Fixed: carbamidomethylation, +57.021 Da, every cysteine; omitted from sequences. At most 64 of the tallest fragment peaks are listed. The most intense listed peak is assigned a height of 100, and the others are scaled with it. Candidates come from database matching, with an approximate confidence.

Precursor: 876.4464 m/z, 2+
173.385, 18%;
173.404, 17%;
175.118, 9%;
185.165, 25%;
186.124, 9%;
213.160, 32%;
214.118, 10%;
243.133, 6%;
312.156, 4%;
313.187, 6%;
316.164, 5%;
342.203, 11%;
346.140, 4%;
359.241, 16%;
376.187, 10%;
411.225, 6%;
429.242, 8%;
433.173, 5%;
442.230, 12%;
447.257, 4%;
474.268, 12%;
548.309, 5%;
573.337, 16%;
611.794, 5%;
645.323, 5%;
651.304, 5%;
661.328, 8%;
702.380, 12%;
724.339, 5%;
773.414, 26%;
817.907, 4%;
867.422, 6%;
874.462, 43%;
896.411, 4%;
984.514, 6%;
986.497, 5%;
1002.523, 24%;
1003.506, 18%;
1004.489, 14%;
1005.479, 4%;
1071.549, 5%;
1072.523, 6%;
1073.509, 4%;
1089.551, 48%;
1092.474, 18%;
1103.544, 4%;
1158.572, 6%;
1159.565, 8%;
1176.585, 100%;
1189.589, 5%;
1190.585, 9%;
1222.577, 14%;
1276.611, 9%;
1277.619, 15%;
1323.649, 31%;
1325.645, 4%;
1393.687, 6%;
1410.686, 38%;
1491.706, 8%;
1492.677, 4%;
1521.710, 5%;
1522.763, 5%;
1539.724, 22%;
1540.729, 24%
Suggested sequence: VLESFSSQTAEVDALR, high
Modified residues: none
Monoisotopic mass: 1750.8737 Da
Error: +2.6 ppm
Share of listed intensity explained: 65%
Protein match: Bacterial extracellular solute-binding protein (FEAC_02050, A0A0D8FX36)
Protein positions: 280-295
Explained peaks: 1176.585 (y11) | 1089.551 (y10) | 874.462 (y8) | 1410.686 (y13) | 213.160 (b2) | 1323.649 (y12) | 773.414 (y7) | 185.165 (a2) | 1002.523 (y9) | 1540.729 (y14 13C) | 1539.724 (y14) | 573.337 (y5) | 359.241 (y3) | 702.380 (y6) | 474.268 (y4) | 342.203 (b3) | 175.118 (y1) | 1159.565 (y11-NH3) | 1072.523 (y10-NH3) | 243.133 (internal-LE) | 411.225 (b4-H2O) | 1158.572 (y11-H2O) | 984.514 (y9-H2O) | 645.323 (b6-H2O) | 1521.710 (y14-H2O) | 1071.549 (y10-H2O) | 817.907 (y15-H2O++)

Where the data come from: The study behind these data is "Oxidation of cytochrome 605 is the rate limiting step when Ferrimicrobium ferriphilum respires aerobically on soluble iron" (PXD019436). The sample was sourced from Ferrimicrobium acidiphilum DSM 19497. Conditions of this sample: run type: fraction series; strain: DSM 19497; material: cells; fraction: basic reverse phase fraction 09. Proteolytic enzyme: trypsin. These are HCD spectra acquired on Orbitrap Fusion.